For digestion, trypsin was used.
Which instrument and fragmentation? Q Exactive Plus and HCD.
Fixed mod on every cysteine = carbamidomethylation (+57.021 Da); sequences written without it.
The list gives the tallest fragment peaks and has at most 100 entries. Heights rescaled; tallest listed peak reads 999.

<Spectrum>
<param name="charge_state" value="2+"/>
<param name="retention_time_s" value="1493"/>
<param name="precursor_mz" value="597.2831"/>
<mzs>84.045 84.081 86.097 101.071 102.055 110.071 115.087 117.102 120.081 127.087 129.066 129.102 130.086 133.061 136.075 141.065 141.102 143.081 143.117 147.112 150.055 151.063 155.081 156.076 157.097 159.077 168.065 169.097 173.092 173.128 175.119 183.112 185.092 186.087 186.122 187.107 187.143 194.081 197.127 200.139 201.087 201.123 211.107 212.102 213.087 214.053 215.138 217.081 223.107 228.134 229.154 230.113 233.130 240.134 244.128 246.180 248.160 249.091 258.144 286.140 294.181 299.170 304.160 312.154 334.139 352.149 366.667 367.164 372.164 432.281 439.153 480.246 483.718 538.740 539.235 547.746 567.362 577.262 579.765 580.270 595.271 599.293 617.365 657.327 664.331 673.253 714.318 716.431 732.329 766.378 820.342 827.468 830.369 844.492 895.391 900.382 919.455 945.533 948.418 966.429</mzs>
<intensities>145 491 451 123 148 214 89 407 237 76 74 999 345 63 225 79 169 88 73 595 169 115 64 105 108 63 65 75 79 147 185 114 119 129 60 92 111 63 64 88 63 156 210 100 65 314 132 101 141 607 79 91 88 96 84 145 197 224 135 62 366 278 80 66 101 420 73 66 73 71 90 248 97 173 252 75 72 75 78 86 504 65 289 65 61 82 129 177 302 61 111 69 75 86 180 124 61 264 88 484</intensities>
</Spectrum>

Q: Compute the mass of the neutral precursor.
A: 1192.552 Da, calculated as (m/z − 1.00728) × 2.

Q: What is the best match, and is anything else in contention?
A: LNAYHN[Deamidated]GEFK, probability 0.99

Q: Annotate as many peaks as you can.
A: E-H2O immonium (84.05) | K-NH3 immonium (84.08) | L/I immonium (86.10) | E immonium (102.06) | H immonium (110.07) | F immonium (120.08) | y1-H2O (129.10) | y1-NH3 (130.09) | Y immonium (136.08) | y1 (147.11) | a2 (200.14) | b2-NH3 (211.11) | b2 (228.13) | y2 (294.18) | b3 (299.17) | internal GEF (334.14) | y6++ (366.67) | internal AYH (372.16) | internal HN[Deamidated]GE (439.15) | y4 (480.25) | y8++ (483.72) | y5-H2O (577.26) | y5 (595.27) | b5 (599.29) | b6 (714.32) | y6 (732.33) | y7 (895.39) | b8 (900.38) | y8-H2O (948.42) | y8 (966.43)

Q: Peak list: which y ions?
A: y1, y2, y4, y5, y6, y7 and y8.

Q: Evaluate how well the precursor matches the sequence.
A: By calculation the m/z is 597.2829, which means an error of +0.3 ppm.

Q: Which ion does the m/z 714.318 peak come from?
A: The ion b6 gives the peak at m/z 714.318; it corresponds to the first 6 residues (LNAYHN), charge 1+.

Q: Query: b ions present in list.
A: b2, b3, b5, b6 and b8.